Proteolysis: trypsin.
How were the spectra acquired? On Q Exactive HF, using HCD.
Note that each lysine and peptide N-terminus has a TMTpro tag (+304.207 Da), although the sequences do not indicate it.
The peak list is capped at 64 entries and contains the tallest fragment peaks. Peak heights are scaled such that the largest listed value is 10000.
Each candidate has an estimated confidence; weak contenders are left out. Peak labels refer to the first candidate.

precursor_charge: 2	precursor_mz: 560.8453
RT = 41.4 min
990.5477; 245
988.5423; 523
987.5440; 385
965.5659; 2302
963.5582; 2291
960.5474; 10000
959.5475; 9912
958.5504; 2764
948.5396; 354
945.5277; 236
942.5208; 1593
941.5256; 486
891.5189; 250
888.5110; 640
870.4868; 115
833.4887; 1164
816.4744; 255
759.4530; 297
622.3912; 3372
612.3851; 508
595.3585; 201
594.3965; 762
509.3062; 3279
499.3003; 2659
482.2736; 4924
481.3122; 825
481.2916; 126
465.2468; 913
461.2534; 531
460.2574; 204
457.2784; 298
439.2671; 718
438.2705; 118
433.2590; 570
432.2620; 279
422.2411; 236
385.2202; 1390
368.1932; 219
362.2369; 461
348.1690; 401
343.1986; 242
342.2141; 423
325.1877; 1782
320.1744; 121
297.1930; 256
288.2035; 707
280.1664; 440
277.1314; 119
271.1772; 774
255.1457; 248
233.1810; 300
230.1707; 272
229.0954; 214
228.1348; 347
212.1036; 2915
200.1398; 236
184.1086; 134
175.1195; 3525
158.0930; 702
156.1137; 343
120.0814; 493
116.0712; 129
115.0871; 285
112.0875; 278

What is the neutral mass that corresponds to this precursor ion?
The neutral mass is 1119.676 Da, from (m/z − 1.00728) × 2.

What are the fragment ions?
| m/z | ion |
|---|---|
| 112.09 | imm R-NH3 |
| 120.08 | imm F |
| 158.09 | y1-NH3 |
| 175.12 | y1 |
| 271.18 | y2-NH3 |
| 288.20 | y2 |
| 325.19 | IPN internal |
| 362.24 | b1 |
| 385.22 | y3-NH3 |
| 438.27 | IPNI internal |
| 481.29 | y4-H2O |
| 481.31 | a2 |
| 482.27 | y4-NH3 |
| 499.30 | y4 |
| 509.31 | b2 |
| 594.40 | a3 |
| 595.36 | y5-NH3 |
| 612.39 | y5 |
| 622.39 | b3 |
| 759.45 | y6 |
| 833.49 | b5 |

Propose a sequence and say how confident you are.
1. GFIPNIR [98%]

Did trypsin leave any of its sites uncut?
Count: 0.

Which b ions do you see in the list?
b1, b2, b3 and b5.